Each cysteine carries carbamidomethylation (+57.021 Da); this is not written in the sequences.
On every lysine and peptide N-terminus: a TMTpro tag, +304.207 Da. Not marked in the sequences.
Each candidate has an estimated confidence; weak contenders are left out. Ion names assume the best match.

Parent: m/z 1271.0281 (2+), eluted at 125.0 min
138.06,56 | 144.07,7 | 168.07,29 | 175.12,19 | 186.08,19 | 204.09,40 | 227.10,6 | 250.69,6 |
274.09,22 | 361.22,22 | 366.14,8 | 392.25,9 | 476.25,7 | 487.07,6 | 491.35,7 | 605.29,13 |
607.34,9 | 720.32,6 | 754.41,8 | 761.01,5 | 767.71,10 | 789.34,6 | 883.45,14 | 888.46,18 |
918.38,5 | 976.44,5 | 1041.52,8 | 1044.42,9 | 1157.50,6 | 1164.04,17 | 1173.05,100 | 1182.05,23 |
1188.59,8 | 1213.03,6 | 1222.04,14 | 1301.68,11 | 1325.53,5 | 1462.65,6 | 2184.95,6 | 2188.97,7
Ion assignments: 175.12 y1, 361.22 y3, 392.25 b1, 476.25 y4, 605.29 y5, 607.34 b3, 720.32 y6, 754.41 b4, 789.34 y7-H3PO4, 883.45 b5, 918.38 y8-H3PO4, 1041.52 b7, 1188.59 b8, 1222.04 precursor-H3PO4++, 1301.68 b9
Interpretation: SSQFEGTFLGS(ph)ES(ph)DEDSVR - high
Molecular formula: C94[13C]7H156N24[15N]2O46P2
Backbone bonds with an ion: 12 of 18
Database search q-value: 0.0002
Protein match: Histone-lysine N-methyltransferase SETD2 (Setd2, E9Q5F9)
Taxon: Mus musculus
Neutral mass: 2540.042 Da
Order not fixed by the main ion series: S2-Q3, G6-T7, G10-S13, S17-V18

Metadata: Species of origin: Mus musculus. Sample conditions: material: whole brain; time: postnatal day 21; extract: phosphopeptide immunoaffinity enrichment. The digesting enzyme was trypsin. Data were collected with HCD fragmentation on Orbitrap Fusion.